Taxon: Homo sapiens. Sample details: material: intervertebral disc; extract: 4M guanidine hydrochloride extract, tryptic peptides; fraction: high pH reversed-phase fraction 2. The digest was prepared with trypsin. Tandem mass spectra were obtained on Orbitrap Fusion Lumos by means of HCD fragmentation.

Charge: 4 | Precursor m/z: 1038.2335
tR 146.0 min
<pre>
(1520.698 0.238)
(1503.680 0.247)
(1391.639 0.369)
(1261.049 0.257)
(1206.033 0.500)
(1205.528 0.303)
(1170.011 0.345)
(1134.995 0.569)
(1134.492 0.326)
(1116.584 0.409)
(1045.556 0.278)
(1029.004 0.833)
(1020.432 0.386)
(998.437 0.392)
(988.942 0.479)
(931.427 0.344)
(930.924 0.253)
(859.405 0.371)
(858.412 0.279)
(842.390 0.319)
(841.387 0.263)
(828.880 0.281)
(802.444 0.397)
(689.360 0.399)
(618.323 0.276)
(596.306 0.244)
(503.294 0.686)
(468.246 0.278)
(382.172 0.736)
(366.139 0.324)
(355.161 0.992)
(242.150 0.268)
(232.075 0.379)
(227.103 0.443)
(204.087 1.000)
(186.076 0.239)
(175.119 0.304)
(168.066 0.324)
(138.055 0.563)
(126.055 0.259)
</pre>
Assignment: AC(+57.02)LQNSAIIATPEQLQ(+0.98)AAYEDGFHQC(+57.02)DAGWLADQTVR picked at isotope +1 (0.60); alternatively AC(+57.02)LQ(+0.98)NSAIIATPEQLQAAYEDGFHQC(+57.02)DAGWLADQTVR picked at isotope +1 (0.30)
From protein: Aggrecan core protein (ACAN, P16112)
Location: 174-210
Observed mass: 4148.905 Da (M+1 peak)
Fragment annotation under the best match:
| m/z | ion |
|---|---|
| 175.119 | y1+ +R |
| 503.294 | y4+ +QTV |
| 618.323 | y5+ +D |
| 689.360 | y6+ +A |
| 802.444 | y7+ +L |
| 1045.556 | y9+ +GW |
| 1116.584 | y10+ +A |
| 1391.639 | y12+ +C(+57.02)D |
| 828.880 | y14++ +HQ |
| 930.924 | y16++ +GF |
| 1134.492 | y19++ +YED |
| 1170.011 | y20++ +A |
| 1205.528 | y21++ +A |
| 1503.680 | y26++ |
| 232.075 | b2+ +AC(+57.02) |
| 858.412 | b8+ |
| 1261.049 | y22-H2O++ |
| 841.387 | b8-NH3+ |
| 355.161 | int. PEQ |
| 468.246 | int. PEQL |
| 842.390 | b8-NH3+ isotope |
| 931.427 | y16++ isotope |
| 1134.995 | y19++ isotope |
| 1206.033 | y21++ isotope |